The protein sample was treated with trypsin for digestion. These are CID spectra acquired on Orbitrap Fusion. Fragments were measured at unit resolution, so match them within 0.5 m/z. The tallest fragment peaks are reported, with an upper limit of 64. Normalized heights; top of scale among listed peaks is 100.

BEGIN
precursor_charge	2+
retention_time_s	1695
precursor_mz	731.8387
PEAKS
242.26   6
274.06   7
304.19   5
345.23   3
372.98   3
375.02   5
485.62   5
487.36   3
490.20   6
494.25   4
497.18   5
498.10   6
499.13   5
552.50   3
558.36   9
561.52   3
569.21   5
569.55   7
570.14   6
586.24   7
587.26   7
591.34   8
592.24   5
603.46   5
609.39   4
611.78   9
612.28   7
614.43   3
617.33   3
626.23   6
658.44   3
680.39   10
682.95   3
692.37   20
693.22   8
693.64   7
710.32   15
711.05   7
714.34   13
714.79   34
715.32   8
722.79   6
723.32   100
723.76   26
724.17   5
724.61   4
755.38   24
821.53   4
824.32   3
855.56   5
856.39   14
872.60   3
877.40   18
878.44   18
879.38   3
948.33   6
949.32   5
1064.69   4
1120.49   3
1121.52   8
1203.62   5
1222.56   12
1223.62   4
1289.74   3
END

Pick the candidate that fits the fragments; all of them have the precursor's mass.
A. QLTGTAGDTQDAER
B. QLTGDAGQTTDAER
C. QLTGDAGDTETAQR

Option B.

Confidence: 99%
What each peak is:
242.26  b2
304.19  y2
487.36  a5
490.20  y4
497.18  b5-H2O
498.10  b5-NH3
558.36  a6
569.21  b6-NH3
586.24  b6
591.34  y5
626.23  b7-NH3
692.37  y6
693.22  y6 iso1
723.32  p-H2O++
723.76  p-NH3++
872.60  b9
877.40  y8
948.33  y9
1120.49  y11
1203.62  y12-H2O